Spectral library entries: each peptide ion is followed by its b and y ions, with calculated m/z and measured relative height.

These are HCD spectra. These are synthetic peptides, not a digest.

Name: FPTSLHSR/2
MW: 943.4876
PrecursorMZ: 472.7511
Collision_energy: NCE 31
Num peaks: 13
175.119 3 y1
245.128 9 b2
256.651 1 y4^2
262.151 5 y2
300.167 3 y5^2
346.176 2 b3
350.690 11 y6^2
399.210 100 y3
512.294 8 y4
599.326 34 y5
683.351 3 b6
700.374 64 y6
797.426 20 y7

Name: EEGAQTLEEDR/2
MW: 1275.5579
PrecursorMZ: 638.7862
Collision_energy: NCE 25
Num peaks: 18
175.119 8 y1
259.092 18 b2
290.146 14 y2
316.114 7 b3
387.151 7 b4
419.188 27 y3
445.714 8 y7^2
481.233 1 y8^2
509.744 3 y9^2
515.210 4 b5
548.231 60 y4
574.265 3 y10^2
616.257 2 b6
661.315 54 y5
762.363 100 y6
890.421 51 y7
961.458 8 y8
1018.480 51 y9

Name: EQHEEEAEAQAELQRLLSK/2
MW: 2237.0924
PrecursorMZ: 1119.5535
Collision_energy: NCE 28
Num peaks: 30
234.145 3 y2
347.229 6 y3
395.167 30 b3
460.313 8 y4
524.210 32 b4
616.414 19 y5
653.253 30 b5
744.473 17 y6
782.295 31 b6
793.431 3 y14^2
853.332 24 b7
857.557 24 y7
889.901 3 b15^2
922.473 11 y16^2
946.443 31 b16^2
986.599 20 y8
991.003 100 y17^2
1002.985 72 b17^2
1046.501 49 b18^2
1053.412 20 b9
1055.032 16 y18^2
1057.636 32 y9
1181.471 11 b10
1185.695 18 y10
1252.508 5 b11
1256.732 37 y11
1381.550 5 b12
1385.775 16 y12
1456.812 17 y13
1585.854 10 y14

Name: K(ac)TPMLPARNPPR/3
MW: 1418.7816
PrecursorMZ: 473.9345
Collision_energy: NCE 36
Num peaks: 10
175.119 7 y1
272.160 5 b2
369.224 6 y3
404.233 12 y7^2
460.775 12 y8^2
483.267 3 y4
526.295 15 y9^2
574.821 100 y10^2
625.345 7 y11^2
807.458 5 y7

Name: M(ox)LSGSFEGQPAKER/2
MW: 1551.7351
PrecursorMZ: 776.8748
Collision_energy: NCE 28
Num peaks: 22
175.119 26 y1
261.127 60 b2
304.162 20 y2
348.159 23 b3
405.180 6 b4
432.257 13 y3
492.212 9 b5
503.294 8 y4
574.788 9 y10^2
600.346 100 y5
603.299 18 y11^2
646.815 69 y12^2
703.357 13 y13^2
728.405 8 y6
785.426 71 y7
914.469 39 y8
953.403 14 b9
1061.537 40 y9
1148.569 23 y10
1205.591 54 y11
1292.623 85 y12
1378.631 8 b13

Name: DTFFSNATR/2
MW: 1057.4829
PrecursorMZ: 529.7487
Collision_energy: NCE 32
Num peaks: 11
175.119 5 y1
217.082 17 b2
276.167 4 y2
347.204 6 y3
348.177 2 y6^2
364.150 5 b3
421.711 3 y7^2
461.247 16 y4
548.279 90 y5
695.347 100 y6
842.416 50 y7

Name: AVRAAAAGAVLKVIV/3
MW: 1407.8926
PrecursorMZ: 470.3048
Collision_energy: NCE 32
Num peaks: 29
118.086 45 y1
171.113 4 b2
231.170 13 y2
235.148 2 b5^2
270.666 4 b6^2
286.213 1 y5^2
306.185 4 b7^2
327.214 5 b3
330.239 3 y3
334.696 10 b8^2
335.747 6 y6^2
370.214 11 b9^2
398.251 5 b4
419.748 8 b10^2
458.334 32 y4
469.288 19 b5
476.290 4 b11^2
540.325 66 b6
571.418 53 y5
589.872 67 b13^2
611.362 33 b7
646.414 11 b14^2
668.384 100 b8
670.486 13 y6
739.421 99 b9
798.545 4 y8
838.489 39 b10
951.573 38 b11
1079.668 3 b12

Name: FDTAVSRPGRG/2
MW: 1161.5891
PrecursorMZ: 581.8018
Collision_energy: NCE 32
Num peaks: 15
263.103 8 b2
315.178 1 y6^2
364.150 4 b3
386.215 10 y4
400.230 2 y8^2
435.187 4 b4
450.754 100 y9^2
508.268 3 y10^2
534.256 2 b5
544.286 6 b10^2
629.348 2 y6
728.416 1 y7
777.389 5 b7
799.453 2 y8
900.501 1 y9

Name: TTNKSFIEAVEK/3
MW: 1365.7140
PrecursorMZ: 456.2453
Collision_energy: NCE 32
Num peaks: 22
147.113 41 y1
203.103 23 b2
223.634 2 y4^2
266.640 1 b5^2
276.155 58 y2
344.697 3 y6^2
375.224 32 y3
445.241 10 b4
446.261 59 y4
461.237 4 b8^2
525.795 11 y9^2
532.273 14 b5
575.304 100 y5
582.817 10 y10^2
633.340 11 y11^2
679.341 37 b6
688.388 30 y6
792.425 6 b7
835.456 22 y7
922.488 46 y8
992.505 1 b9
1050.583 6 y9

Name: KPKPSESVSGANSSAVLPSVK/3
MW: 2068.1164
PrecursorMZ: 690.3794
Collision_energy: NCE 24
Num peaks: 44
147.113 9 y1
226.155 18 b2
246.181 3 y2
333.213 5 y3
354.250 6 b3
377.708 3 b7^2
400.747 1 y8^2
427.243 17 b8^2
430.266 100 y4
444.263 5 y9^2
470.759 16 b9^2
499.269 20 b10^2
501.285 4 y10^2
534.788 55 b11^2
536.803 2 y11^2
543.350 49 y5
565.314 3 y12^2
591.809 66 b12^2
608.830 9 y13^2
635.325 71 b13^2
642.419 65 y6
667.377 4 b6
678.841 37 b14^2
713.456 72 y7
714.360 45 b15^2
754.409 7 b7
763.894 43 b16^2
800.488 77 y8
820.436 49 b17^2
853.478 29 b8
858.444 4 y18^2
868.963 3 b18^2
887.520 55 y9
922.492 8 y19^2
940.510 15 b9
962.013 5 b20^2
971.018 4 y20^2
997.531 7 b10
1001.563 43 y10
1068.568 23 b11
1072.600 6 y11
1129.621 13 y12
1182.611 5 b12
1216.653 14 y13

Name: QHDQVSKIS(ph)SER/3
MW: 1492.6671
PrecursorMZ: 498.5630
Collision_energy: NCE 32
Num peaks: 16
175.119 98 y1
266.125 18 b2
304.162 19 y2
336.142 31 y5^2
381.152 51 b3
391.194 100 y3
400.189 34 y6^2
443.705 59 y7^2
509.210 26 b4
558.192 92 y4
608.279 18 b5
614.782 56 y10^2
660.285 80 b11^2
671.276 18 y5
695.311 22 b6
886.403 47 y7

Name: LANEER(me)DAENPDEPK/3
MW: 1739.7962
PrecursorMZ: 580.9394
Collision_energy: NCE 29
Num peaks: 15
185.128 15 b2
244.166 19 y2
293.148 5 y5^2
373.208 4 y3
521.744 1 b9^2
585.288 14 y5
592.781 3 y10^2
657.302 10 y11^2
699.331 7 y6
721.823 11 y12^2
778.845 100 y13^2
814.363 73 y14^2
828.373 3 y7
1042.480 4 b9
1156.523 3 b10

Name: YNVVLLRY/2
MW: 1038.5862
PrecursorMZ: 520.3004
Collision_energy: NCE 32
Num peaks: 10
182.081 3 y1
278.114 89 b2
338.182 7 y2
377.182 17 b3
451.266 18 y3
476.250 1 b4
564.350 84 y4
663.419 100 y5
762.487 72 y6
876.530 29 y7

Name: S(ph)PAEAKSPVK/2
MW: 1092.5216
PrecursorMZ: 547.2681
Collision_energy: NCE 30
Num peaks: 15
147.113 20 y1
265.058 4 b2
336.096 5 b3
343.234 9 y3
379.724 5 y7^2
415.243 13 y8^2
430.266 11 y4
463.769 64 y9^2
558.361 6 y5
629.398 21 y6
751.302 2 b7
758.441 100 y7
829.478 19 y8
926.531 2 y9
947.423 4 b9